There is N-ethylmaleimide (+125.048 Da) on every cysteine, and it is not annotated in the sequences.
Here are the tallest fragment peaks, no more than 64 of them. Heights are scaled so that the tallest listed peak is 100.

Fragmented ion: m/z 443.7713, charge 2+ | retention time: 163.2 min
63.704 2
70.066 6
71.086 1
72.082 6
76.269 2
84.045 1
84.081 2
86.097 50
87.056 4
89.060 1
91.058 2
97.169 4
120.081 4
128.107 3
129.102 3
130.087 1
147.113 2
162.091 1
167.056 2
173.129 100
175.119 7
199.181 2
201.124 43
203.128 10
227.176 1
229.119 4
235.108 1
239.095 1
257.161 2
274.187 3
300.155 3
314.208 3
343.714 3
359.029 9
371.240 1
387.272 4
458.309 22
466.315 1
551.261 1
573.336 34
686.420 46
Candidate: SLLDALVR - high, 99%
Mods: none | Molecular formula: C39H71N11O12 | Calculated monoisotopic mass: 885.5284 Da | Share of listed intensity explained: 84% | Bond coverage: 6 of 7 | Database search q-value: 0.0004 | Residues whose order the peaks leave open: S1-L2
Ions assigned: y1 +R = 175.119 | y2 +V = 274.187 | y3 +L = 387.272 | y4 +A = 458.309 | y5 +D = 573.336 | y6 +L = 686.420 | y6²⁺ = 343.714 | b2 +SL = 201.124 | b3 +L = 314.208 | y2-NH3 = 257.161 | a2 = 173.129 | LL-CO internal = 199.181 | LL internal = 227.176 | LD internal = 229.119 | LDA internal = 300.155 | imm. V = 72.082 | imm. L/I = 86.097

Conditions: Sample: Drosophila melanogaster. Sample details: strain: S2R+; material: cells; genotype: control knockdown (lacZ dsRNA). The peptides come from proteins digested with trypsin. Fragmentation by HCD; spectra measured on Q Exactive Plus.